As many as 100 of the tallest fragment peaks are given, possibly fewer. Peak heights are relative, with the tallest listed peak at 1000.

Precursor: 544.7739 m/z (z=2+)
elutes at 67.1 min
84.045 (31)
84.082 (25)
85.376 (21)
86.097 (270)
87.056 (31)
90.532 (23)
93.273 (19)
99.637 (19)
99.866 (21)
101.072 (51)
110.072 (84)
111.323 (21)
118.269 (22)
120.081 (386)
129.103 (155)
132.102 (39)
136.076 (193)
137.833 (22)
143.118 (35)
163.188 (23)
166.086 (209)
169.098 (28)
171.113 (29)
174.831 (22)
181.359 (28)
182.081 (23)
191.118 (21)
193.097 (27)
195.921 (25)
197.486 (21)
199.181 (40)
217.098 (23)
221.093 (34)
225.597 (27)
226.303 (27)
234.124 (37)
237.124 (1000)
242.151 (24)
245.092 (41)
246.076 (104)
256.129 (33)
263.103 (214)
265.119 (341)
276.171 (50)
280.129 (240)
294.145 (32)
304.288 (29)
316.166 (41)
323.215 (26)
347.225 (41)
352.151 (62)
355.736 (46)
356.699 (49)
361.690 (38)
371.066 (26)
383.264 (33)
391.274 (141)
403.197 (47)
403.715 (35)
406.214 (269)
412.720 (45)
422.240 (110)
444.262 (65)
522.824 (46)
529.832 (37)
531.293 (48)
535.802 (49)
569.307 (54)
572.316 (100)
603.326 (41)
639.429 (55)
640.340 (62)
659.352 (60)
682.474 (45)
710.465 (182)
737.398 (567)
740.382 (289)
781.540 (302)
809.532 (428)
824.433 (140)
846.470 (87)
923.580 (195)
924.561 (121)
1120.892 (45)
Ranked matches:
#1 TYSPAFKQF (confident)
Chemical formula: C53H73N11O14
Calculated monoisotopic mass: 1087.5338 Da
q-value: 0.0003
Species: Homo sapiens
Residues whose order the peaks leave open: T1-Y2
Fragment assignments: 237.124 a2 | 737.398 y6 | 120.081 immonium F | 265.119 b2 | 166.086 y1 | 136.076 immonium Y | 824.433 y7 | 422.240 y3 | 572.316 PAFKQ internal | 444.262 PAFK internal | 640.340 y5 | 352.151 b3 | 569.307 y4 | 101.072 immonium Q | 403.197 SPAF internal | 412.720 y7(2+) | 316.166 PAF internal | 403.715 y7-18(2+) | 256.129 SPA internal | 294.145 y2 | 84.045 immonium Q-17 | 84.082 immonium K-17
Another precursor seems to contribute: KRILQAVNF, charge 2, m/z 544.83; its peaks: 280.129 y2 | 639.429 b5 | 710.465 b6 | 809.532 b7 | 923.580 b8

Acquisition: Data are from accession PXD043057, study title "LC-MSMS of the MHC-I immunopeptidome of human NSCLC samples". The sample material stems from Homo sapiens. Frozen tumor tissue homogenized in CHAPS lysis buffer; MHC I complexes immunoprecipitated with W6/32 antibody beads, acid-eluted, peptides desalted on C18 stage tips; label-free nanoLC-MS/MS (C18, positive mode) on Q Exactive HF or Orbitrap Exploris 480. Experimental condition: material: lung tumor tissue; clinical group: non-small cell lung carcinoma; extract: MHC class I immunoprecipitation (W6/32), eluted peptides. Which protease was used? None; the peptides were measured undigested.